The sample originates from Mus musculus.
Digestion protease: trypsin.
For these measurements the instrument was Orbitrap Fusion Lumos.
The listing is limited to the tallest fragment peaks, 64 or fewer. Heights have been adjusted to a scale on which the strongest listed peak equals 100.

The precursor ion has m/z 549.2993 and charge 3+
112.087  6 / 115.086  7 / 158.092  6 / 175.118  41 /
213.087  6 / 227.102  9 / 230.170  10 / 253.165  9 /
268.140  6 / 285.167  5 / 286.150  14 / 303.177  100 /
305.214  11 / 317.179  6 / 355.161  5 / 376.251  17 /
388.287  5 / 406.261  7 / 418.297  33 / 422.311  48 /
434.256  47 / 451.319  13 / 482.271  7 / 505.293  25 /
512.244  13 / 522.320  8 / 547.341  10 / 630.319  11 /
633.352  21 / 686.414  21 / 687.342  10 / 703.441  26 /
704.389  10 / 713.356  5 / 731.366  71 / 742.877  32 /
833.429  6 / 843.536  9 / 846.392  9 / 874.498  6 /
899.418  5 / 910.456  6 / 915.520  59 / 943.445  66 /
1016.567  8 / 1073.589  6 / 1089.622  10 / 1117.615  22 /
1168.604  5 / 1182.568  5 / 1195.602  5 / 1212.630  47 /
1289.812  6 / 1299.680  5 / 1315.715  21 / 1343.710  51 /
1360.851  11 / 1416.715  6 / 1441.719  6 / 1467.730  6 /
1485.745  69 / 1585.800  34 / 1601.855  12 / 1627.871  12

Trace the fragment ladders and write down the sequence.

Neutral precursor mass: 1644.876 Da, from m/z 549.2993 at charge 3+.

In the y series, reading runs from the C-terminus and begins at water plus a proton (19.018):
y1 175.118: +156.100 = R
y2 303.177: +128.059 = Q
y ion 630.319: +327.142 = a stretch of undetermined residues
y ion 731.366: +101.047 = T
y ion 846.392: +115.026 = D
y ion 943.445: +97.053 = P
y ion 1212.630: +269.185 = possibly L/I + R (order not shown)
The last y ion falls 433.25 short of MH+, which corresponds to E with the terminal +304.21

From the N-terminus, the b series, with one proton (1.007) as its origin:
b1 434.256: +433.249 = E with the terminal +304.21
b2 547.341: +113.085 = L/I
b3 703.441: +156.100 = R
b5 915.520: +212.079 = possibly D + P (order not shown)
b6 1016.567: +101.047 = T
b7 1117.615: +101.048 = T
b9 1343.710: +226.095 = possibly E + P (order not shown)
Going from the last b ion to the whole peptide (MH+ minus water): 284.16 = possibly Q + R (order not shown)

These steps get as far as [TMTpro]-ELRPDTT<gap 226.095>QR, leaving the gaps open. L is written for L/I.

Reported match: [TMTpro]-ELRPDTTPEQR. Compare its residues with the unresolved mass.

The gap of 226.095 is PE, calculated 226.095.
The peptide's calculated mass is 1644.876 Da.

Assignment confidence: 99%
Labelled peaks: 175.12: y1, 303.18: y2, 630.32: y5, 731.37: y6, 846.39: y7, 943.45: y8, 1212.63: y10, 434.26: b1, 547.34: b2, 703.44: b3, 915.52: b5, 1016.57: b6, 1117.62: b7, 1343.71: b9, 158.09: y1-NH3, 285.17: y2-H2O, 286.15: y2-NH3, 512.24: y4-NH3, 713.36: y6-H2O, 1195.60: y10-NH3, 686.41: b3-NH3, 406.26: a1, 1089.62: a7, 1315.72: a9, 213.09: int PD, 227.10: int PE, 355.16: int PEQ, 482.27: int LRPD, 112.09: Imm-R-NH3, 305.21: intact tag